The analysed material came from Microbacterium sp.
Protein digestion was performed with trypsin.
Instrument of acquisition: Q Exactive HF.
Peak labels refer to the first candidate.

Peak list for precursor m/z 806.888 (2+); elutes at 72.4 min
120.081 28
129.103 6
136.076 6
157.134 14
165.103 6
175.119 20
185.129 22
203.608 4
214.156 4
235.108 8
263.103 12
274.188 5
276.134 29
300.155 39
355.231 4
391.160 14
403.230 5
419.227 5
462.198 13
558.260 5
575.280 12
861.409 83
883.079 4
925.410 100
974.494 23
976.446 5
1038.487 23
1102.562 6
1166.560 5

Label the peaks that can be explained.
175.12 y1, 274.19 y2, 403.23 y3, 925.41 y7, 1038.49 y8, 1166.56 y9, 185.13 b2, 300.16 b3, 575.28 b5, 861.41 y7-CH4SO, 974.49 y8-CH4SO, 558.26 b5-NH3, 157.13 a2, 235.11 int. DF-CO, 263.10 int. DF, 276.13 int. FQ, 391.16 int. DFQ, 462.20 int. ADFQ, 120.08 immonium F, 136.08 immonium Y

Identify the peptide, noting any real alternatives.
IADFQLPYM(ox)DEVR
Match confidence: very high, 99%

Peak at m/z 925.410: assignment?
Peak m/z 925.410 -> y7: the last 7 residues (PYMDEVR), charge 1+.

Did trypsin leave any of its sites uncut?
None.